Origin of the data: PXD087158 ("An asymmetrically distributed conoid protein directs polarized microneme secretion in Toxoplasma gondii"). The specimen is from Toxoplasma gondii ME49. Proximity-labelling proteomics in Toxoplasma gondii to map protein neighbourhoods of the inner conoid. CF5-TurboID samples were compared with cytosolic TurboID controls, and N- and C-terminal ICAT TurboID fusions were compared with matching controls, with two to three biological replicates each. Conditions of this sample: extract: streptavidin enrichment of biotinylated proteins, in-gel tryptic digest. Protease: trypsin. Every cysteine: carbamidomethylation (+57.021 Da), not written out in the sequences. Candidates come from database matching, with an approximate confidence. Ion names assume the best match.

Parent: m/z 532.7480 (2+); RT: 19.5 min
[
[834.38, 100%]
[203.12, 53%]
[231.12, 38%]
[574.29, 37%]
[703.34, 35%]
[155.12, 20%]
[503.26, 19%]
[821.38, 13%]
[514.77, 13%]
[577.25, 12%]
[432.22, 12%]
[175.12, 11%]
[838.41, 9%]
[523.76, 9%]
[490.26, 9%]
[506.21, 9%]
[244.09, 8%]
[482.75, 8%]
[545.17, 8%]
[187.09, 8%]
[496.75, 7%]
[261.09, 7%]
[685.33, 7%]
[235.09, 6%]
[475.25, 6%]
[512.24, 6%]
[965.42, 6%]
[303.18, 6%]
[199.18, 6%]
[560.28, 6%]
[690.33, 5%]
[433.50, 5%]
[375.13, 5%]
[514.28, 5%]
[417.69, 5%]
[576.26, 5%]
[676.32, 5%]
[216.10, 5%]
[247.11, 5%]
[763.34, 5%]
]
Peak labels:
| m/z | ion |
|---|---|
| 175.12 | y1 |
| 303.18 | y3 |
| 432.22 | y4 |
| 503.26 | y5 |
| 574.29 | y6 |
| 703.34 | y7 |
| 834.38 | y8 |
| 417.69 | y8^2 |
| 965.42 | y9 |
| 231.12 | b2 |
| 685.33 | y7-H2O |
| 203.12 | a2 |
| 261.09 | internal-ME |
Peptide call: VMMEAAEGAR
Certainty: 99%
Competing matches: nothing close
Modifications: none; Formula: C42H73N13O15S2; Matched intensity: 62%; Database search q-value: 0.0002; Protein match: Vacuolar import/degradation Vid27 C-terminal domain-containing protein (TGME49_252510, S8GJ33); Position in protein: 299-308; Residues the ladder does not order: G8-A9